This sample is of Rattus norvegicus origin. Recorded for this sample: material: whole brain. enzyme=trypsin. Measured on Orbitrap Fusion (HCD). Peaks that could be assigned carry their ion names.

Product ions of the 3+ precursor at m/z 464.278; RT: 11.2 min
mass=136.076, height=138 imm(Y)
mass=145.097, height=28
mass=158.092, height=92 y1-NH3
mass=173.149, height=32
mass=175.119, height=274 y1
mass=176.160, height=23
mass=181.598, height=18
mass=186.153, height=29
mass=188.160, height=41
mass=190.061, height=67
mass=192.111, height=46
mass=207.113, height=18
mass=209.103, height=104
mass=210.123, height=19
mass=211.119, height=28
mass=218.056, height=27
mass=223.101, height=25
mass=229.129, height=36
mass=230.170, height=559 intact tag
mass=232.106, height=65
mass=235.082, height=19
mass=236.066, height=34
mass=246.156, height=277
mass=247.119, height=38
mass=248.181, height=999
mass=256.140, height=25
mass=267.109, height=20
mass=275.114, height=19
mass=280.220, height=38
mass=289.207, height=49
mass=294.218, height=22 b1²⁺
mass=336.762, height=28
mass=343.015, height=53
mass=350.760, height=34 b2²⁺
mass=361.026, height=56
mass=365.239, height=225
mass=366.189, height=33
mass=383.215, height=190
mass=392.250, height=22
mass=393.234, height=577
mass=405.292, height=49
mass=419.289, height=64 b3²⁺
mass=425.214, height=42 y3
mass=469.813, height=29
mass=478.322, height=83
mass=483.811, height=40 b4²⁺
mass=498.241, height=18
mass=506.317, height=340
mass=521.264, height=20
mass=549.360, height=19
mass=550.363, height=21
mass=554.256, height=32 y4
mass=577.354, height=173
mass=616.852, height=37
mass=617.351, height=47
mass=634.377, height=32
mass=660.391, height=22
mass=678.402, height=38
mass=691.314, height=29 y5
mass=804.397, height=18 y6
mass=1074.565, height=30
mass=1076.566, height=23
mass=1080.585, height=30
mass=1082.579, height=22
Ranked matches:
1. [+229.1629]-K[+229.1629]LHEYSR, probability 0.90
Backbone bonds with an ion: 5 of 6; Order taken from the database: Y5-S6